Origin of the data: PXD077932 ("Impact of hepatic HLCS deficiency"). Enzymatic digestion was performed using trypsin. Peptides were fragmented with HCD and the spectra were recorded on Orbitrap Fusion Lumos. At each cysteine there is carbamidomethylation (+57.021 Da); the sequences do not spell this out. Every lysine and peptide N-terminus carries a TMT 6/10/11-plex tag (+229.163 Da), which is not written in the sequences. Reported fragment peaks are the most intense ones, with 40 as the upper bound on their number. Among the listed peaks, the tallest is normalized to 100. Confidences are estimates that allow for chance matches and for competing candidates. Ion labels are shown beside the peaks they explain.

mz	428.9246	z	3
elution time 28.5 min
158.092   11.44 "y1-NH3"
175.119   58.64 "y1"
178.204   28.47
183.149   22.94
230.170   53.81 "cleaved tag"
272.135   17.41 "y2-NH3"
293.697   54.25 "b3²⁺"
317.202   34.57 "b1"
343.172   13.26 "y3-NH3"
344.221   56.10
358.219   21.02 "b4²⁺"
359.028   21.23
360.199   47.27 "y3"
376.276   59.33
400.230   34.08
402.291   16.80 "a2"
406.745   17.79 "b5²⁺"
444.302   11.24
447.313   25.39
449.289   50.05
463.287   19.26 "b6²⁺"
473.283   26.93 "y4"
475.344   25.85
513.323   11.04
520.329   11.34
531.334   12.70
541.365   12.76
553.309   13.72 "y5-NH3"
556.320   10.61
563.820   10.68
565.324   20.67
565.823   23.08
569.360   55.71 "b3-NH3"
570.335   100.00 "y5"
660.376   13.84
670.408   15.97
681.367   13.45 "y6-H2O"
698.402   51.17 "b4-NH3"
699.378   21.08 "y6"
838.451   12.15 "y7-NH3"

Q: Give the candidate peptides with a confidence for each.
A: SIREPIANR
Assignment confidence: firm
Close rivals: none